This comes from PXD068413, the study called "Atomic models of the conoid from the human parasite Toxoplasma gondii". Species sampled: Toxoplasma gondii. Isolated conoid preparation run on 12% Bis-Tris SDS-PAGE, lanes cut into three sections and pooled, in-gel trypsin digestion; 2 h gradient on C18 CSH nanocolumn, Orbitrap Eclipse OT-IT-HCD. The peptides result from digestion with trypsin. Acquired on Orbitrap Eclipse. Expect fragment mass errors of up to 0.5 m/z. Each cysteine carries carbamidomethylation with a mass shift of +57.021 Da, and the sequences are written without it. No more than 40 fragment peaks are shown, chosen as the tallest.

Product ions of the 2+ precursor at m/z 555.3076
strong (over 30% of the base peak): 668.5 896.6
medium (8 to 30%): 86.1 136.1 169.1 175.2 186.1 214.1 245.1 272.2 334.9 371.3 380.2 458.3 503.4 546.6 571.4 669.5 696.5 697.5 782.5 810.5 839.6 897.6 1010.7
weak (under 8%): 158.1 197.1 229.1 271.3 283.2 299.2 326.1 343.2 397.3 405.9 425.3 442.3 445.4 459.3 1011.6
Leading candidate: VNGGNPLSVPR
ID confidence: 99%
Runners-up: none close
Formula: C47H80N16O15; Precursor error: +1.6 ppm; Matched intensity: 78%; Cleavages seen: 10 of 10; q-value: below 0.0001; Species: Toxoplasma gondii
Fragment ions:
ion	m/z
y6	668.5
y9	896.6
y6 isotope	669.5
y4	458.3
y2	272.2
b2	214.1
y6++	334.9
y9 isotope	897.6
y7	782.5
y10	1010.7
y5	571.4
imm(L/I)	86.1
a9	810.5
y8	839.6
a2	186.1
y3	371.3
precursor-H2O++	546.6
y1	175.2
b2-NH3	197.1
b5-NH3	425.3
y10 isotope	1011.6
y4 isotope	459.3
b5	442.3
y1-NH3	158.1
b3	271.3